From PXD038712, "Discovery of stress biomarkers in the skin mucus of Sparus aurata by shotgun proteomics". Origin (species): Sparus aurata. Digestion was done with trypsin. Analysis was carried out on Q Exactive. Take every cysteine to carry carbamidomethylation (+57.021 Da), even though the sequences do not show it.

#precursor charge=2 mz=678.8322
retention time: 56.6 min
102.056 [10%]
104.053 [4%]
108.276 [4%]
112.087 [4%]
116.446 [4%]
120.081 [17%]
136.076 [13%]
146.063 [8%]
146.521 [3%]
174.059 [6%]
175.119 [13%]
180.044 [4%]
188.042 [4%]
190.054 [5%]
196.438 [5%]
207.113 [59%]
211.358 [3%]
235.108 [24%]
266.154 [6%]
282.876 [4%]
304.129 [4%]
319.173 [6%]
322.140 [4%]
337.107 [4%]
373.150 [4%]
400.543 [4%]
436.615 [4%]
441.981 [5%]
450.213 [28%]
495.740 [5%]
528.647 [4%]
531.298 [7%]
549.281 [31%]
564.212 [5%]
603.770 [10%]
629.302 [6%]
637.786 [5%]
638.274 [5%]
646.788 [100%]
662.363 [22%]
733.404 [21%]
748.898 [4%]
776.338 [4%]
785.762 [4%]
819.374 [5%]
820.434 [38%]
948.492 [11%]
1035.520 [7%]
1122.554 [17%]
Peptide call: SFSSQSAIVGSRM
Est. probability: 99%
Modified residues: none | Error: -0.4 ppm | Bond coverage: 8 of 12 | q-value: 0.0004 | Precursor neutral mass: 1355.650 Da | Cleavage: one end was not made by the enzyme | Residues the ladder does not order: S1-F2, G10-M13
Ions assigned:
imm M 104.053
imm R-NH3 112.087
imm F 120.081
a2 207.113
b2 235.108
b3-H2O 304.129
b3 322.140
y4 450.213
y5 549.281
y6 662.363
y7 733.404
y8 820.434
y9 948.492
y10 1035.520
y11 1122.554